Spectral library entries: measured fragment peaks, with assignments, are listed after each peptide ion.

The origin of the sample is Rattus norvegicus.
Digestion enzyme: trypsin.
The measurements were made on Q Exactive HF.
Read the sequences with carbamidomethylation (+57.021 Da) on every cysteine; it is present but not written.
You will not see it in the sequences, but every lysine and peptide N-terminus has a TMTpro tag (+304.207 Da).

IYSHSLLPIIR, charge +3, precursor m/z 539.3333
110.071 100 immonium H
120.081 8
136.076 12 immonium Y
175.119 22 y1+
183.149 7 int LP-CO
211.144 9 int LP
225.098 6 int SH
230.171 9
233.180 7
271.176 8 y2-NH3+
305.214 15 tag ion
348.256 6
390.304 8 a1+
418.298 26 b1+
451.320 23
481.313 13 y4-NH3+
498.340 51 y4+
562.351 8
581.362 24 b2+
611.424 24 y5+
640.399 7 a3+
649.893 6
650.384 18 b3-H2O+
668.394 53 b3+
724.508 32 y6+
777.458 12 a4+
787.442 7 b4-H2O+
805.452 18 b4+
811.540 69 y7+
864.490 9 a5+
874.474 29 b5-H2O+
892.484 30 b5+
948.599 8 y8+
959.563 10
987.557 8 b6-H2O+
1035.631 8 y9+
1198.694 10 y10+
1304.716 5
1460.840 7
1597.972 7
Estimated probability: 0.99

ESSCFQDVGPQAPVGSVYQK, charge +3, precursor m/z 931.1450
115.086 9
120.081 16 immonium F
155.081 5 int GP
169.133 9
172.108 8
226.118 22 int PQ
244.093 5 int QD
254.148 6 int VGP
283.140 14 int GPQ
297.155 12 int PQA
323.171 5
354.177 11 int GPQA
434.257 10 b1+
451.319 25 y1+
521.289 6 b2+
579.378 21 y2+
608.321 10 b3+
677.343 7
742.441 56 y3+
750.340 5 b4-H2O+
768.351 37 b4+
824.411 6
841.509 13 y4+
887.424 6 a5+
915.419 27 b5+
928.542 11 y5+
985.563 36 y6+
1043.478 23 b6+
1084.632 7 y7+
1158.505 97 b7+
1181.684 100 y8+
1229.578 8 a8+
1252.721 16 y9+
1257.573 60 b8+
1296.580 8 b9-H2O+
1314.595 46 b9+
1477.832 8 y11+
1521.693 6 b11-H2O+
1539.705 6 b11+
1610.742 16 b12+
Estimated probability: 0.99

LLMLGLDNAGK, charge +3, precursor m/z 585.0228
143.118 13 int LG-CO
158.092 4 int NA-CO
171.113 8 int LG
186.087 3 int NA
229.118 3 int LD
230.077 6 int DN
230.170 5
233.180 3
286.139 5 int GLD
301.114 3 int DNA
305.214 6 tag ion
388.288 3
390.303 6 a1+
399.223 4 int LGLD
418.298 24 b1+
451.320 19 y1+
471.219 3
503.387 3 a2+
507.338 3
508.341 71 y2+
530.379 3
531.382 57 b2+
579.378 19 y3+
589.362 3
634.428 6 a3+
659.368 3
661.420 4
662.423 100 b3+
676.395 6 y4-NH3+
693.421 11 y4+
747.512 4 a4+
775.506 33 b4+
791.421 17 y5-NH3+
808.448 9 y5+
831.526 3
832.528 81 b5+
945.612 5 b6+
961.527 5 y7-NH3+
1060.639 9 b7+
1245.718 5 b9+
Estimated probability: 0.99

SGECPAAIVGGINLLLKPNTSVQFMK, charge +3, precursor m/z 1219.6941
138.055 20
168.065 9
186.076 7
204.086 19
230.170 8
233.180 6
305.215 15 tag ion
388.288 15
392.246 6 b1+
451.320 18 y1+
578.309 11 b3+
582.360 9 y2+
729.429 15 y3+
738.341 26 b4+
857.486 15 y4+
906.430 24 b6+
977.467 44 b7+
1043.586 8 y6+
1090.552 48 b8+
1113.730 9
1189.620 34 b9+
1198.605 6
1246.640 10 b10+
1303.663 8 b11+
1355.731 100 y9+
1416.751 8 b12+
1643.873 20 b14+
1756.961 7 b15+
1788.032 31 y10+
1870.040 8 b16+
1901.119 12 y11+
2013.201 7
2273.343 14
2301.341 59
2437.401 35
2467.454 7
3495.932 21
3498.942 31
3638.039 7
3656.058 36
Estimated probability: 0.99

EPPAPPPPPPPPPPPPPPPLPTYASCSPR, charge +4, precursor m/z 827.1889
167.118 5 int PP-CO
195.112 8 int PP
243.639 9
264.170 4
361.223 7
434.256 45 b1+
458.276 7
531.309 12 b2+
555.329 8
583.323 40 int PPPPPP
599.359 4 int PPPPPL
652.383 7
671.404 13 a4+
680.376 59
681.388 12 b4-H2O+
699.399 100 b4+
749.434 7
777.429 60
796.451 15 b5+
840.365 5 y7+
846.487 6
874.481 31
893.504 7 b6+
943.539 5
971.534 16
990.557 7 b7+
1038.466 35 y9+
1087.609 9 b8+
1184.662 10 b9+
1248.603 24 y11+
1281.714 8 b10+
1345.656 71 y12+
1378.766 5 b11+
1442.708 64 y13+
1539.760 62 y14+
1636.813 39 y15+
1733.865 26 y16+
1830.918 15 y17+
1927.970 10 y18+
2025.024 4 y19+
Estimated probability: 0.99